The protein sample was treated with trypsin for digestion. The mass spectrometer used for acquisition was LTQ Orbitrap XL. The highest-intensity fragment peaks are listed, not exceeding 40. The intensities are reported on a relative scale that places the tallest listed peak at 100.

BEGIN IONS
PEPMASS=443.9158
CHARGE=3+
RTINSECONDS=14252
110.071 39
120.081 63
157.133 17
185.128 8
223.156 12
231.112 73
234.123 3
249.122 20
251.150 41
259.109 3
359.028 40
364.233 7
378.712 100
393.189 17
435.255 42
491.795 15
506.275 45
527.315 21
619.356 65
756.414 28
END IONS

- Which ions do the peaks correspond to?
  393.189,y3+ +MSR
506.275,y4+ +L
619.356,y5+ +L
756.414,y6+ +H
378.712,y6++
435.255,y7++ +L
491.795,y8++ +L
527.315,y9++ +A
259.109,b2-H2O+
249.122,a2+
157.133,internal AL-CO
185.128,internal AL
223.156,internal LH-CO
251.150,internal LH
364.233,internal LLH
110.071,imm(H)
120.081,imm(F)

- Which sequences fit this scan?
  EFALLHLLMSR
Confidence: 99%
Runners-up: none close

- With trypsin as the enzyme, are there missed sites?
  None were missed.